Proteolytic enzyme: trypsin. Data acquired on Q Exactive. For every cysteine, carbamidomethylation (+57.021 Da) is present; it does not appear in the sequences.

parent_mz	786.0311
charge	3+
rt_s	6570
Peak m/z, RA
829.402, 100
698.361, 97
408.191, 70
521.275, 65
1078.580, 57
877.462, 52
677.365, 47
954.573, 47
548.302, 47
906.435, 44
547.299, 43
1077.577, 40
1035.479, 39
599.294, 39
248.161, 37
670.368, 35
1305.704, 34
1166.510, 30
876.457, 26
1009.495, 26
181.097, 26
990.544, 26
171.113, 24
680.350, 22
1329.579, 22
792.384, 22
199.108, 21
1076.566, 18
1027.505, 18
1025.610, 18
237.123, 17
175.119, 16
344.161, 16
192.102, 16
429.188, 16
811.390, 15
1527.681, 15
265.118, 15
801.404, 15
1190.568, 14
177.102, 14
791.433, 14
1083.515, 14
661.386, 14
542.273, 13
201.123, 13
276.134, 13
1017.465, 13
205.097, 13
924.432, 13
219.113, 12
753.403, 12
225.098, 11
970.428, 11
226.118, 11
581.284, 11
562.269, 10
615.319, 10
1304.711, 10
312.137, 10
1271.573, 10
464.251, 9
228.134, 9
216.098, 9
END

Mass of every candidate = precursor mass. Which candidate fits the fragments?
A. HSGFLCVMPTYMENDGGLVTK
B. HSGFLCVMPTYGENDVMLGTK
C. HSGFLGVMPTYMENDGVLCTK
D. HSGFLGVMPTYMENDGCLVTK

Chosen: C (HSGFLGVMPTYMENDGVLCTK). In terms of matched b and y ions, the counts are 4 for A, 5 for B, 18 for C and 16 for D.

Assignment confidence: secure
Identified fragments:
171.113 LG internal
177.102 GF-CO internal
181.097 PT-H2O internal
199.108 PT internal
205.097 GF internal
225.098 b2+
237.123 TY-CO internal
248.161 y2+
265.118 TY internal
408.191 y3+
429.188 b4+
521.275 y4+
542.273 b5+
581.284 b6-H2O+
599.294 b6+
670.368 a7+
677.365 y6+
680.350 b7-H2O+
698.361 b7+
792.384 y7+
801.404 a8+
811.390 b8-H2O+
829.402 b8+
906.435 y8+
1009.495 b10-H2O+
1017.465 y9-H2O+
1027.505 b10+
1035.479 y9+
1166.510 y10+
1190.568 b11+
1329.579 y11+
1527.681 y13+